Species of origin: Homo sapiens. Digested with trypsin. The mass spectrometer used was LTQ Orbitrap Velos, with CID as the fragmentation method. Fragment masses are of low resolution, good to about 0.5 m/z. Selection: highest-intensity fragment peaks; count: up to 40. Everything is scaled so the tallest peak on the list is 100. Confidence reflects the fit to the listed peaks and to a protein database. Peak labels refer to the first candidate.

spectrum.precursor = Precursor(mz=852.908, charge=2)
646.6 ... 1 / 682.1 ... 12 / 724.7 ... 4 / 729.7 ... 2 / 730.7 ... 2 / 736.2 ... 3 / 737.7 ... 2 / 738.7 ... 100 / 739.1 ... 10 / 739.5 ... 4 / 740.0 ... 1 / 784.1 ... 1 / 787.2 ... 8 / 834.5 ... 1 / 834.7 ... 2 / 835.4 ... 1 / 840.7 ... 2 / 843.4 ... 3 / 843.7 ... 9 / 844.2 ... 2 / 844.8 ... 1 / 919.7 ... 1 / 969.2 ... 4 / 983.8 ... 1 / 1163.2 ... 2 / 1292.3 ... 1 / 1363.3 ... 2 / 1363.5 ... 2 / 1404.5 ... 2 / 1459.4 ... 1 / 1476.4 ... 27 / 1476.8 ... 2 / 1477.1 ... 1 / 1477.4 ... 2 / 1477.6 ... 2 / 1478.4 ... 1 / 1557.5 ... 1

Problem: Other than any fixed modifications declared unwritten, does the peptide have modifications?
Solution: None to report.

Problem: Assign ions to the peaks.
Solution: 736.2 [y7], 1404.5 [y13], 739.1 [b7], 969.2 [b9], 1163.2 [b11], 682.1 [b13 2+], 1476.4 [b14], 738.7 [b14 2+], 787.2 [b15 2+], 729.7 [b14-H2O 2+], 843.7 [precursor-H2O 2+]

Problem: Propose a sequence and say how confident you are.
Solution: KGDTFSCMVGHEALPL
ID confidence: firm, 99%

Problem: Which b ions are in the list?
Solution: b7, b9, b11, b13, b14 and b15.

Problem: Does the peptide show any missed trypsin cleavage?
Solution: After K1; 1 in total.

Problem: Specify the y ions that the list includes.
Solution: y7 and y13.

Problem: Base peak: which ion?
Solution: m/z 738.7 represents b14 2+, namely the first 14 residues (KGDTFSCMVGHEAL), charge 2+.